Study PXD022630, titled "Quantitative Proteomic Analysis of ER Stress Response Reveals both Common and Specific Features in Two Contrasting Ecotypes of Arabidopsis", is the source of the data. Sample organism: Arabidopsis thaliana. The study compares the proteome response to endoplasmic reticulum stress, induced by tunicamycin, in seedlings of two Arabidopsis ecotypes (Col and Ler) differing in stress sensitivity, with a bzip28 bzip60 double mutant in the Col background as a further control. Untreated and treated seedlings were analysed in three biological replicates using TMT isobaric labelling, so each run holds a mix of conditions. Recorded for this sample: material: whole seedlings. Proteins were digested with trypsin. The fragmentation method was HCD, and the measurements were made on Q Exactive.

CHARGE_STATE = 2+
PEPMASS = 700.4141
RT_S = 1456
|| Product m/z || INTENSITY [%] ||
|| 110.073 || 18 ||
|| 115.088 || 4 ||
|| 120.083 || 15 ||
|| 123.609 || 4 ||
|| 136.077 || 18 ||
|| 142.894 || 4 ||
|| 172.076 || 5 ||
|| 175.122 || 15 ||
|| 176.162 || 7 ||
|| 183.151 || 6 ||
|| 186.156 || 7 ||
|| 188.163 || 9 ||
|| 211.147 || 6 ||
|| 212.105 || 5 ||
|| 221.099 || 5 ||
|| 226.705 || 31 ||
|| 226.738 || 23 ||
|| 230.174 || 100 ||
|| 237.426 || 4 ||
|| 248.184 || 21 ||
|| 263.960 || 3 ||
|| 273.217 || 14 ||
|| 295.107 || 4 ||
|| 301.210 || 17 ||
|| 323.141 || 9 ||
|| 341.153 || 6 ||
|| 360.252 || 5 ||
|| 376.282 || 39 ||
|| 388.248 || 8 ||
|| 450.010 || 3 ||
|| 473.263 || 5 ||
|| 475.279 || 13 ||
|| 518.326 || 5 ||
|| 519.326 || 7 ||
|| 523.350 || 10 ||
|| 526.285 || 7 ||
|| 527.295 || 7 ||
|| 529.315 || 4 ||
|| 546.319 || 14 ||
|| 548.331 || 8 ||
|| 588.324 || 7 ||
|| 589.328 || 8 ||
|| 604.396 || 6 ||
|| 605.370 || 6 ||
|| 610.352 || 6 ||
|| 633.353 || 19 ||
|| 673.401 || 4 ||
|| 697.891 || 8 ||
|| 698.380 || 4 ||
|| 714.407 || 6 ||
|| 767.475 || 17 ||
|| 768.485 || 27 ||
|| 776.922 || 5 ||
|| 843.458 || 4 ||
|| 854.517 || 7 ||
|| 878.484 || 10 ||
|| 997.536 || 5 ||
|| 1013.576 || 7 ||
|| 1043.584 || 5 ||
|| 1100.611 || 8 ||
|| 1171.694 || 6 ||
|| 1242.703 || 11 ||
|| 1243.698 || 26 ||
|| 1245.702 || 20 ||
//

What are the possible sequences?
[+229.1629]-ASSASPFFK[+229.1629]
Est. probability: 0.99

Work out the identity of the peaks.
mz,ion
376.282,y1 +K[+229.1629]
523.350,y2 +F
767.475,y4 +PF
854.517,y5 +S
301.210,b1 +[+229.1629]-A
388.248,b2 +S
475.279,b3 +S
546.319,b4 +A
633.353,b5 +S
273.217,a1
360.252,a2
518.326,a4
120.083,immonium F
230.174,whole tag

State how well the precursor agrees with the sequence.
+16.0 ppm, based on a calculated m/z of 700.4029.

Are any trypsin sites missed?
Count: 0.